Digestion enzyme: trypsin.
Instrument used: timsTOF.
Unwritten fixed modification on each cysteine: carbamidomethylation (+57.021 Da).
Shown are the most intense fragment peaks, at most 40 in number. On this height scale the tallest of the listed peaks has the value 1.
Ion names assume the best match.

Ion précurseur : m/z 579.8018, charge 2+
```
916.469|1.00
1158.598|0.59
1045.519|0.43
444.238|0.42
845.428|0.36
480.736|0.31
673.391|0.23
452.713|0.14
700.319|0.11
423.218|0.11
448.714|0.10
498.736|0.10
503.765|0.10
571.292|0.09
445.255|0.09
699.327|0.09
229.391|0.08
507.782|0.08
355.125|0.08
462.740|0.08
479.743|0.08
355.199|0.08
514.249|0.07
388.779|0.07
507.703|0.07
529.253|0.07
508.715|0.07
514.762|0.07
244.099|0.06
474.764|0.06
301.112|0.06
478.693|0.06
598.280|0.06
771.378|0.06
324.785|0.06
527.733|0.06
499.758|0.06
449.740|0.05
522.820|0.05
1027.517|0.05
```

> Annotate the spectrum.
444.238 = y4 | 673.391 = y6 | 845.428 = y8 | 423.218 = y8++ | 916.469 = y9 | 1045.519 = y10 | 771.378 = y7-NH3 | 449.740 = y9-H2O++ | 1027.517 = y10-H2O | 514.249 = y10-H2O++ | 571.292 = p-NH3++ | 1158.598 = p

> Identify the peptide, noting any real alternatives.
LEAGDTKPEAK (firm)

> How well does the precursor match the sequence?
Theory gives m/z 579.8037; the error is then -3.3 ppm.

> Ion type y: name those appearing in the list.
y4, y6, y8, y9 and y10.

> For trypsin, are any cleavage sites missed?
Count: 0.

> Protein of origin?
NADH dehydrogenase [ubiquinone] iron-sulfur protein 3, mitochondrial (NDUFS3, P23709), residues 256 to 266.